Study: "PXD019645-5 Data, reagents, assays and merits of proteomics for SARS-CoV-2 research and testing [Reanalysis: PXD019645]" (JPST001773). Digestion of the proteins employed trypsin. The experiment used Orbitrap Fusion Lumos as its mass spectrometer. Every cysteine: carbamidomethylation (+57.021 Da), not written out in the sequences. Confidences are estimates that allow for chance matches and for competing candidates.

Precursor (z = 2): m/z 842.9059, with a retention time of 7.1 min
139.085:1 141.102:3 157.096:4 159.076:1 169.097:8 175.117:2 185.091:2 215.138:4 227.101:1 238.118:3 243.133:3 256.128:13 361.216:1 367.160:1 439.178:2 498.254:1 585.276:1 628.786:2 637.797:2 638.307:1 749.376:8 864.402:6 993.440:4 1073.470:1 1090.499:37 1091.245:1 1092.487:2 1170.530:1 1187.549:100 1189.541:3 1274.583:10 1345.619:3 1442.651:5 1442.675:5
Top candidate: LEPASPPEDTSAEVSR
Estimated confidence: 0.99
Could also be: none
Modified residues: none | Elemental formula: C70H113N19O29 | Calculated mass: 1683.7952 Da | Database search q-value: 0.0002 | Order taken from the database: L1-E2, T10-E13, V14-S15
Peak assignments: y1 = 175.12, y3 = 361.22, y7 = 749.38, y8 = 864.40, y9 = 993.44, y10 = 1090.50, y11 = 1187.55, y12 = 1274.58, y12++ = 637.80, y13 = 1345.62, y14 = 1442.68, b2 = 243.13, b5 = 498.25, y10-NH3 = 1073.47, y11-NH3 = 1170.53, y11-H2O++ = 585.28, y12-H2O++ = 628.79, a2 = 215.14, internal-PA-CO = 141.10, internal-SP-CO = 157.10, internal-AS = 159.08, internal-PA = 169.10, internal-SP = 185.09, internal-EP = 227.10, internal-PAS-H2O = 238.12, internal-PAS = 256.13, internal-PPED = 439.18